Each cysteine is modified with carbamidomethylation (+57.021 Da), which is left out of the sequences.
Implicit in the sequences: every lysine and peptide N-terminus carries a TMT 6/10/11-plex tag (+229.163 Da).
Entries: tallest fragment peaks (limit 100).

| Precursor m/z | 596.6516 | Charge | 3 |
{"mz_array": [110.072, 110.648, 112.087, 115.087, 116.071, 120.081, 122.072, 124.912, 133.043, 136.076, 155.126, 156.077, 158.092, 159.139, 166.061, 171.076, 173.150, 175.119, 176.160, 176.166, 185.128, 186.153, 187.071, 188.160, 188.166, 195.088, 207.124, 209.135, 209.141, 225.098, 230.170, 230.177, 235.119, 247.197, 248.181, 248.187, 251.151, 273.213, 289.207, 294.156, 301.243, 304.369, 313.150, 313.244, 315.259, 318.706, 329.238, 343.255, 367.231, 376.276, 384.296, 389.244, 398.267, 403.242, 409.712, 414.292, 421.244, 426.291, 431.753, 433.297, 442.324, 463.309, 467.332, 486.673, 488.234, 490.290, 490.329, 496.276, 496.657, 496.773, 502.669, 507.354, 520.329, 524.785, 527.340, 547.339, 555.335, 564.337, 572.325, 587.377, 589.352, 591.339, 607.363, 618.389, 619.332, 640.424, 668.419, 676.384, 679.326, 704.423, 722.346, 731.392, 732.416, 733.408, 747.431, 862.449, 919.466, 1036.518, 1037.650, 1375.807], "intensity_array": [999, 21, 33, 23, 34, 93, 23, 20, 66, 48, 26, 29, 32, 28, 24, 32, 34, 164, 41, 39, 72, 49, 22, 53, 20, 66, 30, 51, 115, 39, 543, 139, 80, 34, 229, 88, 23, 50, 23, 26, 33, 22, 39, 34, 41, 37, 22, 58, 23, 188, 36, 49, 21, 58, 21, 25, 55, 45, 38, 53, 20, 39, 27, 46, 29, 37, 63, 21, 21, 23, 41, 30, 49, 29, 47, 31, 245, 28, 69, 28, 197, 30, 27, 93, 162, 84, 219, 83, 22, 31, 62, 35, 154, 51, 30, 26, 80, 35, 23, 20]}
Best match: LM(ox)ELHGEGSS(-h2o)SGK
P(correct): 0.60
Competing matches: LM(ox)ELHGEGS(-h2o)SSGK [0.30]
Positional isomers that this scan does not fully resolve.
From protein: Small ribosomal subunit protein eS1 (RPS3A, P61247) | Position in protein: 228-240 | Species: Homo sapiens | Precursor neutral mass: 1786.933 Da
Explained peaks, taking the likeliest candidate: Imm-H 110.072, intact tag 230.170, a1 315.259, b1 343.255, y1 376.276, b2-64 426.291, y2 433.297, b2 490.290, y3 520.329, b3-64 555.335, y4-17 572.325, y4 589.352, a3 591.339, b3 619.332, b4-64 668.419, y5 676.384, a4 704.423, b4 732.416, y6 733.408, y7 862.449, y8 919.466

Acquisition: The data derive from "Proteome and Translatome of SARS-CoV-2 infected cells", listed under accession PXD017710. Material from Homo sapiens was analysed. Conditions of this sample: run type: fraction series; material: cells; fraction: 8. The protein sample was treated with trypsin for digestion. Fragment spectra were generated by HCD and measured on Q Exactive HF.